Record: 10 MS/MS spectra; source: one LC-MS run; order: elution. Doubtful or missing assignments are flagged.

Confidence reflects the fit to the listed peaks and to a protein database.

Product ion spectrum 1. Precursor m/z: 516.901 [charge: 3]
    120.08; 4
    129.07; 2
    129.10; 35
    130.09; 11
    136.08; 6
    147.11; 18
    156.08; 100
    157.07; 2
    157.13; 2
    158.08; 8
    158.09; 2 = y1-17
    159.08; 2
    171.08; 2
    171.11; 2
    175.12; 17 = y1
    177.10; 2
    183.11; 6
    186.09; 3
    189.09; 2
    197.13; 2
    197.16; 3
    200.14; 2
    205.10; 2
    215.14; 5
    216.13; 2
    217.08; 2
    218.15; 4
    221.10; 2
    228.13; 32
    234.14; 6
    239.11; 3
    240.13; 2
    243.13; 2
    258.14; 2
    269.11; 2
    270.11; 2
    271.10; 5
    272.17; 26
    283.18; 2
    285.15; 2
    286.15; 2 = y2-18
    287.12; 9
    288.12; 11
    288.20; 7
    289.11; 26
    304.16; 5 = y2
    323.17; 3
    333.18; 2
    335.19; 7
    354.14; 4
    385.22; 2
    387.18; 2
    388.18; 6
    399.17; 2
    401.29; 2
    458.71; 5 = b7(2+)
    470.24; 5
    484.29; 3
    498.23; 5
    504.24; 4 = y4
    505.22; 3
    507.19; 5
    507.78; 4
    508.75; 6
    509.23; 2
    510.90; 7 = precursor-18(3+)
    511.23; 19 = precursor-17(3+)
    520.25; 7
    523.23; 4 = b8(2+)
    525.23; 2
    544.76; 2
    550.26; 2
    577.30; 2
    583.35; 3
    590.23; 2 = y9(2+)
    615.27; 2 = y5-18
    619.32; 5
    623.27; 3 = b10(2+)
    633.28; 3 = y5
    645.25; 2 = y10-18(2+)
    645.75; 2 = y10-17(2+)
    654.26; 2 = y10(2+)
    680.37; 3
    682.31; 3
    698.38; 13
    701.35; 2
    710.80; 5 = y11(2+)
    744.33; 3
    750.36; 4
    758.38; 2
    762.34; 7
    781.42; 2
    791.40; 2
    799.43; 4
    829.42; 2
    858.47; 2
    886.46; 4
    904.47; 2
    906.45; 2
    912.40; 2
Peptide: KIQHELEEAEER plus a calcium ion in place of two protons (+37.947 Da), site not determined (prob. 0.35) / KLQHELEEAEER with a calcium ion in place of two protons (+37.947 Da) (unlocalised) (prob. 0.35)
I/L variants: identical fragment masses.
Observed mass: 1547.681 Da

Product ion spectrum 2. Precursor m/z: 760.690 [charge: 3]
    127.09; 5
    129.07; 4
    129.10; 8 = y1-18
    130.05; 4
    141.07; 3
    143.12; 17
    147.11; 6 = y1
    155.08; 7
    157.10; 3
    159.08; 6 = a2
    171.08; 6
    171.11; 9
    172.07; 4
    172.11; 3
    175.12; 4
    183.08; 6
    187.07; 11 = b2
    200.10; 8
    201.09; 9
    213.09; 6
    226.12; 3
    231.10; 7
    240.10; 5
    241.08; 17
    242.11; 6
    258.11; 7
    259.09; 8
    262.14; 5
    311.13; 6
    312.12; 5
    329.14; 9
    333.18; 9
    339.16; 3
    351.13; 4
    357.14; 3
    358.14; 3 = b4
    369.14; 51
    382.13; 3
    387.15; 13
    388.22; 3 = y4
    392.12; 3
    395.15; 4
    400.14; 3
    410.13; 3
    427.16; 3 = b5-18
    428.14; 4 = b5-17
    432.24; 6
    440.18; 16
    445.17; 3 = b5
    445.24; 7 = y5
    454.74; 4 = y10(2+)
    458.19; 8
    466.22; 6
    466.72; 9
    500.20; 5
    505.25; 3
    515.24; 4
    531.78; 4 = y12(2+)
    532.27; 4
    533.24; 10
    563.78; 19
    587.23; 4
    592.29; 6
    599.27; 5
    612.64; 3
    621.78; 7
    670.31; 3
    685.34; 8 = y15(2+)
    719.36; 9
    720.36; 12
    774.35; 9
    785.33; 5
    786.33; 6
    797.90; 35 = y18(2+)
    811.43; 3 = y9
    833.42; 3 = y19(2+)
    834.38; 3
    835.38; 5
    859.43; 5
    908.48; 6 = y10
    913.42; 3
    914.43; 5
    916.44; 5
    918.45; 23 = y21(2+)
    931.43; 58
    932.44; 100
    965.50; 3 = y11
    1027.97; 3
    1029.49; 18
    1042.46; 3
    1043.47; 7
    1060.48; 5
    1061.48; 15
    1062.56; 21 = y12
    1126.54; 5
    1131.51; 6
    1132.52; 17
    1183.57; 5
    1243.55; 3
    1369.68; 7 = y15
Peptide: GENGSP(ox)GAPGAP(ox)GHPGPP(ox)GPVGPSGK (prob. 0.70)
Observed mass: 2279.048 Da

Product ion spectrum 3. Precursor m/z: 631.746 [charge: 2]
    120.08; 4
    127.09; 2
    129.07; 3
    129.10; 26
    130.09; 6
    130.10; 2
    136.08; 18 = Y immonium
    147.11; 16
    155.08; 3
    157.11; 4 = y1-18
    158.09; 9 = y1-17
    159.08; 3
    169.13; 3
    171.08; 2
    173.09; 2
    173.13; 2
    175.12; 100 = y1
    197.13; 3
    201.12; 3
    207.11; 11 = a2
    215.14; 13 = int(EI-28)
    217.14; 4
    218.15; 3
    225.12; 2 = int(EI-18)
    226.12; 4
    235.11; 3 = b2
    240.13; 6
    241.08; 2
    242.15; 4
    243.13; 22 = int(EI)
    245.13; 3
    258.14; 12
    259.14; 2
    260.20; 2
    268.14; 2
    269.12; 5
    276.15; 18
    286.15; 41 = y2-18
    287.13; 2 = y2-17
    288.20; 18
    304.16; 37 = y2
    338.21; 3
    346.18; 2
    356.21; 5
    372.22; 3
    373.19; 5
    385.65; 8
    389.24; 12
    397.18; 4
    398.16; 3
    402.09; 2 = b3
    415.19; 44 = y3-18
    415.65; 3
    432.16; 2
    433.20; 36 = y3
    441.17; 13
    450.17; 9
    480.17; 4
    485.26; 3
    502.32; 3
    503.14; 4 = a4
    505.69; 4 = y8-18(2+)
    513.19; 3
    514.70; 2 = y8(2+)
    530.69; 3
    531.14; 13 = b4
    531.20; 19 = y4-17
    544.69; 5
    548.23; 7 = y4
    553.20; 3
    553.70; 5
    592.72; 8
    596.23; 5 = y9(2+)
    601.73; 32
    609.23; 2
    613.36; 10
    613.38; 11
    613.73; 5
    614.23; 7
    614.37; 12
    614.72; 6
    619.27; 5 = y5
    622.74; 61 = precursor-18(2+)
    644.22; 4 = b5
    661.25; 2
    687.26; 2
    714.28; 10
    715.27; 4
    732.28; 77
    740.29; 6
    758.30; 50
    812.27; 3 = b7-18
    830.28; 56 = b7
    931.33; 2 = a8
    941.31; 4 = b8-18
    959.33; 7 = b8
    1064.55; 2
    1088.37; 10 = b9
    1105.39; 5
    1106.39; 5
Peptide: AYEEIADEER with a calcium ion in place of two protons (+37.947 Da) (unlocalised) (prob. 0.90)
Organism: Mus musculus; Observed mass: 1261.477 Da

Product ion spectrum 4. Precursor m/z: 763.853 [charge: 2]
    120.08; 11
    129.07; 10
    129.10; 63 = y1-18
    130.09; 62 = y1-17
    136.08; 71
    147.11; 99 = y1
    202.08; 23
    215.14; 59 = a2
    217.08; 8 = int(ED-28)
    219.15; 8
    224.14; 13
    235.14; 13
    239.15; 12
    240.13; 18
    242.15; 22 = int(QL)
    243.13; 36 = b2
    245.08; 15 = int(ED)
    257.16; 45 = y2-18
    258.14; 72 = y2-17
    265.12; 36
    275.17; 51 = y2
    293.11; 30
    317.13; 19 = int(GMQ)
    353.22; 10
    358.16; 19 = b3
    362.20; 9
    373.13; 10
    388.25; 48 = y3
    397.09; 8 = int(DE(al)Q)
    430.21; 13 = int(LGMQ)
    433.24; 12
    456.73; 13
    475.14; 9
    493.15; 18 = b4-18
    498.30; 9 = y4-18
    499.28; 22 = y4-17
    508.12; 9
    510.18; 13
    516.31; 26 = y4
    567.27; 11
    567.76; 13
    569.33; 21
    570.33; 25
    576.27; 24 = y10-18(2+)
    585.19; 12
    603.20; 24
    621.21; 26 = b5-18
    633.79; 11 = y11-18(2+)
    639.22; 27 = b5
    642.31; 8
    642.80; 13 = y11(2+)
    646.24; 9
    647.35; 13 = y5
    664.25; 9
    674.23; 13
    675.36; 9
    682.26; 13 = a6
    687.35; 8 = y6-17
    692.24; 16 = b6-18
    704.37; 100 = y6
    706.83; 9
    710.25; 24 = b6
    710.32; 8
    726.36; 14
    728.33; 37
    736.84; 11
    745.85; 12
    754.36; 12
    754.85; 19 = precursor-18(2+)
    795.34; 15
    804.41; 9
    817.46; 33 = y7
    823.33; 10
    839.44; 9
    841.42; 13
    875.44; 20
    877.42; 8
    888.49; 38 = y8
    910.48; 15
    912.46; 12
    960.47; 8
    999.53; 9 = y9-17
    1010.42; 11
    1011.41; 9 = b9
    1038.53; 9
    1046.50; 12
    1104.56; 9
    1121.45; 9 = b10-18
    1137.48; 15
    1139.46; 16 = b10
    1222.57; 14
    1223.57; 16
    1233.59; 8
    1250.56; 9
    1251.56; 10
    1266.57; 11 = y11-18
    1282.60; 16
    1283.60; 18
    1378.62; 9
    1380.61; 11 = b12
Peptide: IEDEQALGMQLQK, carrying an aluminium ion in place of three protons (+23.958 Da) at an undetermined site (prob. 0.90)
Observed mass: 1525.691 Da

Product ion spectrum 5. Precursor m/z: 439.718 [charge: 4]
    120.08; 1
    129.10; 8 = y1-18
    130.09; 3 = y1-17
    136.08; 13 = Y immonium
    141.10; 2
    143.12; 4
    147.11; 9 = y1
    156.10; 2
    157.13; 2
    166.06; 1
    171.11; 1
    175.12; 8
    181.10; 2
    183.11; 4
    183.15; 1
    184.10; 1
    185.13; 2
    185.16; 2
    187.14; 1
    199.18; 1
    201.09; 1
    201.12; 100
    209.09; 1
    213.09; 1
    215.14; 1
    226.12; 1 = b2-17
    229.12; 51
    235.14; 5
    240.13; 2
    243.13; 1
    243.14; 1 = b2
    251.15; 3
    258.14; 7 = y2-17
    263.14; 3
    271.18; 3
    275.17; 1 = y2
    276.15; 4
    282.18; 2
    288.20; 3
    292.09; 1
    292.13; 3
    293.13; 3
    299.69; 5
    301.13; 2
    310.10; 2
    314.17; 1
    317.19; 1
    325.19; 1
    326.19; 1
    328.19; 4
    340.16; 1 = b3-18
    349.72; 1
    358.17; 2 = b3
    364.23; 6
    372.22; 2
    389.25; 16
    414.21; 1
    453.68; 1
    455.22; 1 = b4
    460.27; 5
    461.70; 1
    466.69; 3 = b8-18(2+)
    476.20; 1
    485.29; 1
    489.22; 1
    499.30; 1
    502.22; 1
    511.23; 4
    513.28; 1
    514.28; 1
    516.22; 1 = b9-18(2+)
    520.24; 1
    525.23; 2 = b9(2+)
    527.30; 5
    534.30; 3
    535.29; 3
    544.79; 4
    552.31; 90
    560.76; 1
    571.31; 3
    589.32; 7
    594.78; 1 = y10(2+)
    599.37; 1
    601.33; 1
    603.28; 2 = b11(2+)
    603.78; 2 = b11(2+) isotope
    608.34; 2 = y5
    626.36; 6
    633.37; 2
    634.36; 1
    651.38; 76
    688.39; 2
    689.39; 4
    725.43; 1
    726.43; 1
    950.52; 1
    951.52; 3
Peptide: NKDPLNETVVGLYQK with a calcium ion in place of two protons (+37.947 Da) (unlocalised) (prob. 0.40)
Observed mass: 1754.843 Da

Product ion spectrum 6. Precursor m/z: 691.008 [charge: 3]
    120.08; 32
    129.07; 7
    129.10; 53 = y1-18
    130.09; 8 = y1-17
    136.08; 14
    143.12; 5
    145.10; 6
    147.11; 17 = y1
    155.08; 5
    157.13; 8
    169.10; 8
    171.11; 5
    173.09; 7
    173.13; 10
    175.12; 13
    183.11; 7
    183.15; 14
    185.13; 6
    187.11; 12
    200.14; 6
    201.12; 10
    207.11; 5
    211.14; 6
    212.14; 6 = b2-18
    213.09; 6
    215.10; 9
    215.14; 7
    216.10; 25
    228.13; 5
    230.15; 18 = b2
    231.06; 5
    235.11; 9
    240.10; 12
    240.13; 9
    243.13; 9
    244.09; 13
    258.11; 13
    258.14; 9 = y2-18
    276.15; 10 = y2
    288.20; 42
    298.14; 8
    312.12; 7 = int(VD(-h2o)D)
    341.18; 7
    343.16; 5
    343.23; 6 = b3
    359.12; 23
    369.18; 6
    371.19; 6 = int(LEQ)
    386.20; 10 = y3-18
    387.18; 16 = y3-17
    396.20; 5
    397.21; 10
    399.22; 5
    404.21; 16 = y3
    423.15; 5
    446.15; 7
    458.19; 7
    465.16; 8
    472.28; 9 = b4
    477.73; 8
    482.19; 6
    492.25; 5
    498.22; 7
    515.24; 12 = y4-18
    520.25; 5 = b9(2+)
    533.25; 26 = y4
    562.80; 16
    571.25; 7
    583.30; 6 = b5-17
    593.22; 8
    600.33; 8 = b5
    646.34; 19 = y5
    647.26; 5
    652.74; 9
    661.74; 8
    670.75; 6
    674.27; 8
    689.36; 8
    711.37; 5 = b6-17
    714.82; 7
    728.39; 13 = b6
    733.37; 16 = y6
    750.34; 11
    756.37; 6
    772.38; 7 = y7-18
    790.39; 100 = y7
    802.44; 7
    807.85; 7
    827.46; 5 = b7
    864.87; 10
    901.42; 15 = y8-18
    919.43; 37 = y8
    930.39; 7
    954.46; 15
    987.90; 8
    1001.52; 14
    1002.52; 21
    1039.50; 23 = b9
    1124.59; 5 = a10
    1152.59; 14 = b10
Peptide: TKLEQQVD(-h2o)DLEGSLEQEK (prob. 0.45) / TKLEQQVDD(-h2o)LEGSLEQEK (prob. 0.45)
The fragments leave the site open.
Observed mass: 2070.002 Da

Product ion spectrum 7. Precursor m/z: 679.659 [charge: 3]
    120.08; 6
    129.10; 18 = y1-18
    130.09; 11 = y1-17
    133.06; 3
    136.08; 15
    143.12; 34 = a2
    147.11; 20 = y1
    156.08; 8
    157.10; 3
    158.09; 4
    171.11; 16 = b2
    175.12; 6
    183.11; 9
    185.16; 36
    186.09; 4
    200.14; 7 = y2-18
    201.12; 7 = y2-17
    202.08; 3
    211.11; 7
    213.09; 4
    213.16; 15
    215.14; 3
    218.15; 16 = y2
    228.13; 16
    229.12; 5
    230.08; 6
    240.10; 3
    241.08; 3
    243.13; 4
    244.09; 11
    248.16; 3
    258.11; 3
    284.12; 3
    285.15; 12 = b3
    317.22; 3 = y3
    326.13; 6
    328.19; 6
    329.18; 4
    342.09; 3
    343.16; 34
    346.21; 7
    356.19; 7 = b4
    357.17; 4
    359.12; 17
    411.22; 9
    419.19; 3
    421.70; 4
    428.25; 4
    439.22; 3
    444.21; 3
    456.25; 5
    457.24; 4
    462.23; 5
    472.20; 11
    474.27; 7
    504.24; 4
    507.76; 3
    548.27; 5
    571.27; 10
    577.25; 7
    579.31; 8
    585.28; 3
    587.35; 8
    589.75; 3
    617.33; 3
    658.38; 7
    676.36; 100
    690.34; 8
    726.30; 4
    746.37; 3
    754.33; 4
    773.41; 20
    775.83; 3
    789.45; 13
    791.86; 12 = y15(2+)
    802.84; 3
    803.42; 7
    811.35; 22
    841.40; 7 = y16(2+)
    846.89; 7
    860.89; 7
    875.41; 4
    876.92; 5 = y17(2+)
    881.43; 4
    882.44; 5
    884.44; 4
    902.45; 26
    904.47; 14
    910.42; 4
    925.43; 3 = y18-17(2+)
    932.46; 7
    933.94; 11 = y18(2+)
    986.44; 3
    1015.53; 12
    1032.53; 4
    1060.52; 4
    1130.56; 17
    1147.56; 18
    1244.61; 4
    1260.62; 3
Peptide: AVNAVGVSEPSEISENVVAK, carrying a calcium ion in place of two protons (+37.947 Da) at an undetermined site (prob. 0.40)
Observed mass: 2035.955 Da

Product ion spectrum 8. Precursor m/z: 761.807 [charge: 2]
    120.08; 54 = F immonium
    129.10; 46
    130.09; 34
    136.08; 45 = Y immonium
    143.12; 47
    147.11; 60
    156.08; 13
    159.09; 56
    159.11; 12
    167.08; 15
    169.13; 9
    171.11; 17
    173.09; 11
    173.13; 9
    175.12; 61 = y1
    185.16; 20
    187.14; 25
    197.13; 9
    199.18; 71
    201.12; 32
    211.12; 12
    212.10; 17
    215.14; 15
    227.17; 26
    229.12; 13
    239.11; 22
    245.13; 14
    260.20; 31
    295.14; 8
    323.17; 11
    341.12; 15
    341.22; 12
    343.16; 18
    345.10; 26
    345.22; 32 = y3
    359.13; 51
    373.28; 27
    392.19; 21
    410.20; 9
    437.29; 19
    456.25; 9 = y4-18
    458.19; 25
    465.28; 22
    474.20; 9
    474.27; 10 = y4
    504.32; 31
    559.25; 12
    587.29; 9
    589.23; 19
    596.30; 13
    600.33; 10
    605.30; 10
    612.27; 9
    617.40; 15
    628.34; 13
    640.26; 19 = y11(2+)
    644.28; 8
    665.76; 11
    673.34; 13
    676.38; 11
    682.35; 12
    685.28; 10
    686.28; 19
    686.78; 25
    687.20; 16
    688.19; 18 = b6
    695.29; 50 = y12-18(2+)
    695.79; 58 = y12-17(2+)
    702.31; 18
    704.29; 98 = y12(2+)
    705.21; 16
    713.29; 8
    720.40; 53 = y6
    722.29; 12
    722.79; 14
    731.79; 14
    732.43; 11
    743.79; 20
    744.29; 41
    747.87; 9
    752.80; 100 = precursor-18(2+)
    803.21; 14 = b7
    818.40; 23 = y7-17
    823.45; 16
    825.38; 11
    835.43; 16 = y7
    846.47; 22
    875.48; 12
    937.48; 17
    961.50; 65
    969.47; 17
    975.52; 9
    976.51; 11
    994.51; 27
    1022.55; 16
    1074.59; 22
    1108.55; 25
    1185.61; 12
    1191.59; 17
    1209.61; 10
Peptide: DQGGYEDFVEGLR with a calcium ion in place of two protons (+37.947 Da) (unlocalised) (prob. 0.90)
Organism: Mus musculus; Observed mass: 1521.599 Da

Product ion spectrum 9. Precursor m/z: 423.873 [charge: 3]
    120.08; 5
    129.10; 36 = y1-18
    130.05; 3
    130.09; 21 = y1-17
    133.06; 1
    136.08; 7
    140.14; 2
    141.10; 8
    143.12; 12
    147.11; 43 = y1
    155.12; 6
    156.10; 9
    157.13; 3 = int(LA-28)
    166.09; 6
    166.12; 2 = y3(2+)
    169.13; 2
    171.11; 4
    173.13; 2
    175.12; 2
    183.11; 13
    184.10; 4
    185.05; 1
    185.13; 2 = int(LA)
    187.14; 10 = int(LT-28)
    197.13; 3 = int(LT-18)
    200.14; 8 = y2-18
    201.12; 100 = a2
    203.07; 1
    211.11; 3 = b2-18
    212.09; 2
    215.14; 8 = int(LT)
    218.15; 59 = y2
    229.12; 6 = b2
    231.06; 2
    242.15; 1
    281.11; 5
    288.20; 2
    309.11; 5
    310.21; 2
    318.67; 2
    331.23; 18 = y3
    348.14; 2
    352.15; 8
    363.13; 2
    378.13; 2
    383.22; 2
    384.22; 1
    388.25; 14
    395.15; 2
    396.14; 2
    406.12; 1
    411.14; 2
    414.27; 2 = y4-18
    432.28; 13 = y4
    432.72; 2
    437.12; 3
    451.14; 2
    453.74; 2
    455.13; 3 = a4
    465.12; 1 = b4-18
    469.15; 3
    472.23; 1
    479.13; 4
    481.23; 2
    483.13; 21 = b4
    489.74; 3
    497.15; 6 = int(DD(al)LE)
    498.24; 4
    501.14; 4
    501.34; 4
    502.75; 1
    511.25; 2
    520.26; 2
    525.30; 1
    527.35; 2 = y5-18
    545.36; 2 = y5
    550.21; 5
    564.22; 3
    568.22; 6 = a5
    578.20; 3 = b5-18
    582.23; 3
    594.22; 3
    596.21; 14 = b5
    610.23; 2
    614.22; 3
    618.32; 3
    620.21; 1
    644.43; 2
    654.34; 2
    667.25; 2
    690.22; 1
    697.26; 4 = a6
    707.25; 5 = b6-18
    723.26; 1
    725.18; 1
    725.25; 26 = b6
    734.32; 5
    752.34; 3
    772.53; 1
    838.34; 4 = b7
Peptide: DIDDLELTLAK and an aluminium ion in place of three protons (+23.958 Da), position not fixed by the fragments (prob. 0.90)
Observed mass: 1268.597 Da

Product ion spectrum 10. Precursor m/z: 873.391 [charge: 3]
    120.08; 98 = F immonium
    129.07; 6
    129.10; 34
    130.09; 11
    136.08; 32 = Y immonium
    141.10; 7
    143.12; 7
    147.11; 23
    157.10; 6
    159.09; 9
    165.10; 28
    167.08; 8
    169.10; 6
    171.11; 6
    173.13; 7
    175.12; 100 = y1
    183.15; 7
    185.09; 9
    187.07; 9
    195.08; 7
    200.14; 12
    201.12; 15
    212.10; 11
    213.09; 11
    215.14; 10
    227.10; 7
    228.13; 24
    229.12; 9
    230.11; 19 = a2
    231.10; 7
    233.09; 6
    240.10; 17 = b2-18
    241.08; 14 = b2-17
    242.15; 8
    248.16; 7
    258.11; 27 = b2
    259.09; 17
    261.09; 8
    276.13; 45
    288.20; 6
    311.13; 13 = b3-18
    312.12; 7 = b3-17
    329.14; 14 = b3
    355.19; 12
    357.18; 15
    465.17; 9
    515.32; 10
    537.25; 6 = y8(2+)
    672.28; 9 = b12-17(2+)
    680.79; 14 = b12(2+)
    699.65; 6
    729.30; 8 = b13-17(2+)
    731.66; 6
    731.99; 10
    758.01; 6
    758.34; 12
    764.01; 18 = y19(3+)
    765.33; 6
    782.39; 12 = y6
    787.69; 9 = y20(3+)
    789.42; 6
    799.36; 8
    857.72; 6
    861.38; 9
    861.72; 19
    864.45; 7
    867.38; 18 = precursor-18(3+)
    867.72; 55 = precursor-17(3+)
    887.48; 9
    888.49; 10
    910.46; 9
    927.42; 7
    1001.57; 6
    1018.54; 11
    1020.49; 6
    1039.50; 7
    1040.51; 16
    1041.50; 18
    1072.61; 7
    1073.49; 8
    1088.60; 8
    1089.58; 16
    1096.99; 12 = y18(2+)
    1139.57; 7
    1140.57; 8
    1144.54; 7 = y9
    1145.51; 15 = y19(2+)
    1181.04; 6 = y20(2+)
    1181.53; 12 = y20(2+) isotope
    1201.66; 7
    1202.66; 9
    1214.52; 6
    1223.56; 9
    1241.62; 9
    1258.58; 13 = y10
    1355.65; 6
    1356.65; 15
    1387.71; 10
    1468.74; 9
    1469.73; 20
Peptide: QEAPPHIFSISDNAYQFMLTDR with a calcium ion in place of two protons (+37.947 Da); the site is not settled (prob. 0.40)
Observed mass: 2617.151 Da

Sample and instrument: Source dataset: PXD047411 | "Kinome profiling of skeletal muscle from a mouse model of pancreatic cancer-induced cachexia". Organism: Mus musculus. The study examines how pancreatic cancer-induced cachexia changes the active kinome of skeletal muscle. Mice received orthotopic pancreatic cancer cells or a sham surgery. Quadriceps muscle was collected when tumour-bearing mice showed cachexia and was profiled by kinase inhibitor bead enrichment and LC-MS/MS. Sample details: strain: C57BL/6J; material: quadriceps muscle; extract: multiplexed kinase inhibitor bead enrichment. Proteins were subjected to digestion with trypsin. For these measurements the instrument was Q Exactive HF and fragmentation was done by HCD.